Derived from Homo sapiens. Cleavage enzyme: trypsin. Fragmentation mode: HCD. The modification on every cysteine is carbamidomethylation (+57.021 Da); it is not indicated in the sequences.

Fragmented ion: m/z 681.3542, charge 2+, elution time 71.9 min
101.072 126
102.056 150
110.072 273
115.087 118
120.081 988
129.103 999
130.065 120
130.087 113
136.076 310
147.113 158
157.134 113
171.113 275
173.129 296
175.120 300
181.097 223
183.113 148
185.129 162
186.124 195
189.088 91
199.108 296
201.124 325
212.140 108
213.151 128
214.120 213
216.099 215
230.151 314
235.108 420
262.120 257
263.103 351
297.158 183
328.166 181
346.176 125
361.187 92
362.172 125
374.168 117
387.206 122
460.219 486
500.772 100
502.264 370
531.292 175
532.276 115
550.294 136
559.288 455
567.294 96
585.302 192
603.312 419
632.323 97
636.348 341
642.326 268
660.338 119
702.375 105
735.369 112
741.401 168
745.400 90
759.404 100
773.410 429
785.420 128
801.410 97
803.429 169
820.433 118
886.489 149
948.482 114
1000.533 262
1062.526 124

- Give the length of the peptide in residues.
  Residues: 11.

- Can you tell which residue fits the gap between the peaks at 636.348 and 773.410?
  Observed difference: 137.062. Matching residue: histidine (H). Residue mass: 137.059.

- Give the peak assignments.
  101.072: imm(Q) | 110.072: imm(H) | 120.081: imm(F) | 175.120: y1 | 235.108: a2 | 263.103: b2 | 361.187: int FVN | 362.172: b3 | 387.206: y6²⁺ | 500.772: y8²⁺ | 636.348: y5 | 773.410: y6 | 886.489: y7 | 1000.533: y8

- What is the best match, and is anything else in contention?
  DFVNLHSFQVR
Match confidence: 99%
Runners-up: none close

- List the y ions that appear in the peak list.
  y1, y5, y6, y7 and y8.

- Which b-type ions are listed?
  b2 and b3.

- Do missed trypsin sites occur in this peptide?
  Missed sites: 0.

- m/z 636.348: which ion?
  At m/z 636.348: y5, corresponding to the last 5 residues (SFQVR), charge 1+.